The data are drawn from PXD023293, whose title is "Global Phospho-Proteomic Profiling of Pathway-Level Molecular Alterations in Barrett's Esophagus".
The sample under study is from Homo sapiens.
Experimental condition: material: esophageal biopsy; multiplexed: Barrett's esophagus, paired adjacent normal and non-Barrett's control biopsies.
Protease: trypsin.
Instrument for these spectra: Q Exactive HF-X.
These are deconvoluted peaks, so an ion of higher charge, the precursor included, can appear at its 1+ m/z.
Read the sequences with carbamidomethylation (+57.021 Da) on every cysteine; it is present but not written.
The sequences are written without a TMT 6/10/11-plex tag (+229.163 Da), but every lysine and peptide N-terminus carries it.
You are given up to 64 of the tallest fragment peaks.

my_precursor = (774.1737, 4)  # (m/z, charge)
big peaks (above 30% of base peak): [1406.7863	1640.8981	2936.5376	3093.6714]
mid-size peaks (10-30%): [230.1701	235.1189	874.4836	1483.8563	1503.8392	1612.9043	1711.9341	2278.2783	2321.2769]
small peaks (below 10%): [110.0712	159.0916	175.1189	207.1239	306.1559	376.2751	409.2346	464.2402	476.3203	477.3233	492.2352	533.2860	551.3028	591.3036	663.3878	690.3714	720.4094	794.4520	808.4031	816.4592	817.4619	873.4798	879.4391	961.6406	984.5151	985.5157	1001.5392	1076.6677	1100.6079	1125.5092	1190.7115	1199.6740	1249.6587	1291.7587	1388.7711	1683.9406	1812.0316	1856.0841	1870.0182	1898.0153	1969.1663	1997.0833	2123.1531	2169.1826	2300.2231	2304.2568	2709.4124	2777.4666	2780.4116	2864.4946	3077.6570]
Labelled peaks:
ion	m/z
y1	175.1189
y7	794.4520
y12	1856.0841
y13	1969.1663
y20	2777.4666
b3	551.3028
b5	808.4031
b6	879.4391
b8	1125.5092
b13	2169.1826
b14	2300.2231
b18	2709.4124
p	3093.6714
whole tag	230.1701
Ranked matches:
1. SAYQEAMDISKKEMPPTNPIR (very likely, 90%)
Modifications: only the fixed ones
Molecular formula: C127[13C]12H228N31[15N]3O40S2
Calculated monoisotopic mass: 3092.6607 Da
Matched intensity: 25%
Taxon: Homo sapiens
Residues the ladder does not order: A2-Y3, Q4-E5, M7-D8, S10-E13, P15-N18, P19-I20